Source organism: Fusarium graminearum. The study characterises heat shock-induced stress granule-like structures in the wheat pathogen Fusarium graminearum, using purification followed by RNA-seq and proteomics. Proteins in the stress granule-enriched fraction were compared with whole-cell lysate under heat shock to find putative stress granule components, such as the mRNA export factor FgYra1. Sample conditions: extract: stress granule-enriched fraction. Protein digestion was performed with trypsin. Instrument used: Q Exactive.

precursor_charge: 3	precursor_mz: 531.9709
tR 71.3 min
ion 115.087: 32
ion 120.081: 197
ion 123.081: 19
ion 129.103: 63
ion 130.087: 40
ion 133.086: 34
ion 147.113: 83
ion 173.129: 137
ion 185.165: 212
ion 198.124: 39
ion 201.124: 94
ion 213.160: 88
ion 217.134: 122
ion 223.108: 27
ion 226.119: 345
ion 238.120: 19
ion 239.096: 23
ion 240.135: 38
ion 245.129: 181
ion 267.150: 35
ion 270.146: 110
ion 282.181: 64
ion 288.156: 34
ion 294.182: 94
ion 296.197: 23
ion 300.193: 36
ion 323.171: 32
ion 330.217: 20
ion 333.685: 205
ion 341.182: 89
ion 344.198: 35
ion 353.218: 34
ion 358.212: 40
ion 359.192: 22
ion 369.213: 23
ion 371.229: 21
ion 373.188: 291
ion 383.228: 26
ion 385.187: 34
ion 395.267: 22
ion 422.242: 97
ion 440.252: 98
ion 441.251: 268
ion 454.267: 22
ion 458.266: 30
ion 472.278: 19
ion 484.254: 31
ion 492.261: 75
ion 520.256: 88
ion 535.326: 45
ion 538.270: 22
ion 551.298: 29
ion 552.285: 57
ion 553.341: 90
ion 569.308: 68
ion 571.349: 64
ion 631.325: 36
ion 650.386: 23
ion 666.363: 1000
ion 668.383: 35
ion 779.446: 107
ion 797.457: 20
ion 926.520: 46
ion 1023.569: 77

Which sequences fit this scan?
VLSLSAPFIPQFFK - 0.99

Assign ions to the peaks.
{"120.081": "imm F", "129.103": "y1-H2O", "130.087": "y1-NH3", "147.113": "y1", "173.129": "LS-CO internal", "185.165": "a2", "198.124": "PQ-CO internal", "201.124": "LS internal", "213.160": "b2", "217.134": "PF-CO internal", "226.119": "PQ internal", "245.129": "PF internal", "270.146": "SLS-H2O internal", "282.181": "b3-H2O", "288.156": "SLS internal", "294.182": "y2", "300.193": "b3", "333.685": "y5 2+", "358.212": "PFI internal", "359.192": "SLSA internal", "369.213": "LSAP internal", "373.188": "PQF internal", "395.267": "b4-H2O", "441.251": "y3", "520.256": "PQFF internal", "551.298": "y4-H2O", "552.285": "y4-NH3", "553.341": "b6-H2O", "569.308": "y4", "571.349": "b6", "650.386": "b7-H2O", "666.363": "y5", "779.446": "y6", "797.457": "b8-H2O", "926.520": "y7", "1023.569": "y8"}

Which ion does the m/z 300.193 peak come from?
m/z 300.193 is b3: the first 3 residues (VLS), charge 1+.

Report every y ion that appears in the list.
y1, y2, y3, y4, y5, y6, y7 and y8.

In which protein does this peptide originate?
adenosine kinase (FUG_LOCUS245057, A0A4U9ETQ3, Gibberella zeae), residues 272 to 285.

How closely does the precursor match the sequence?
Theoretical m/z = 531.9728, thus error = -3.6 ppm.